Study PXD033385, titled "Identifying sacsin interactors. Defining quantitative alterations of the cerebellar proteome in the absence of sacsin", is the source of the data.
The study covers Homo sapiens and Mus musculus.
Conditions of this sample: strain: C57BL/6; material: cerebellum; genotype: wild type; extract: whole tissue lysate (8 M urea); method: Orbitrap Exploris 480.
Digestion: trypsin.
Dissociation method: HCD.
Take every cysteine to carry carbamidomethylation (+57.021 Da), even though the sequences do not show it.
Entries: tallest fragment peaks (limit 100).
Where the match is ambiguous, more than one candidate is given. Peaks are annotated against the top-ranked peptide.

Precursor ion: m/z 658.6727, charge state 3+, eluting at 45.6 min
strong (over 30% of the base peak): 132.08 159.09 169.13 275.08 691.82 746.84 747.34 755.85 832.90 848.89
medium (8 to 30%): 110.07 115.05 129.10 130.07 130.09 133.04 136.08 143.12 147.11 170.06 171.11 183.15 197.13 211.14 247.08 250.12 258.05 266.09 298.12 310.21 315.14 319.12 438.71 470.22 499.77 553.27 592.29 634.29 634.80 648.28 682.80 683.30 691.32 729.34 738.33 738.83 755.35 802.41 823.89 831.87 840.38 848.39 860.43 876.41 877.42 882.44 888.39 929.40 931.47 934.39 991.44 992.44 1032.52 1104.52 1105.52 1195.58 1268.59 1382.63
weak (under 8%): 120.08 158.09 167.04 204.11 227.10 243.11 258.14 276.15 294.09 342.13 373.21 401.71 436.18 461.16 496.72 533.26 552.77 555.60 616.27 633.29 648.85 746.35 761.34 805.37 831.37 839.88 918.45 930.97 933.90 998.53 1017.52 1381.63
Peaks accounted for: 147.11 -> y1 +K, 276.15 -> y2 +E, 533.26 -> y4 +QE, 648.28 -> y5 +D, 860.43 -> y7 +LV, 931.47 -> y8 +A, 1032.52 -> y9 +T, 1195.58 -> y10 +Y, 832.90 -> y14++, 555.60 -> y14+++, 882.44 -> y15++ +V, 930.97 -> y16++ +P, 211.14 -> b2 +IP, 310.21 -> b3 +V, 129.10 -> y1-H2O, 130.09 -> y1-NH3, 258.14 -> y2-H2O, 729.34 -> y6-H2O, 823.89 -> y14-H2O++, 183.15 -> a2, 342.13 -> PED internal, 470.22 -> PEDK internal, 633.29 -> PEDKY internal, 136.08 -> Imm-Y
Match: IPVPEDKYTALVDQEEK
ID confidence: 0.99
Molecular formula: C88H140N20O31
Calculated monoisotopic mass: 1972.9993 Da
Mass error: -1.6 ppm
Bond coverage: 11 of 16
Order not shown by the fragments: P4-K7, L11-V12, Q14-E15
Probable second peptide in the scan: NCWQNYLDFHRCEK, 3+, precursor 657.28. Ions: 275.08 -> b2, 436.18 -> y3, 461.16 -> b3, 592.29 -> y4, 876.41 -> y6, 991.44 -> y7, 1104.52 -> y8, 1381.63 -> y10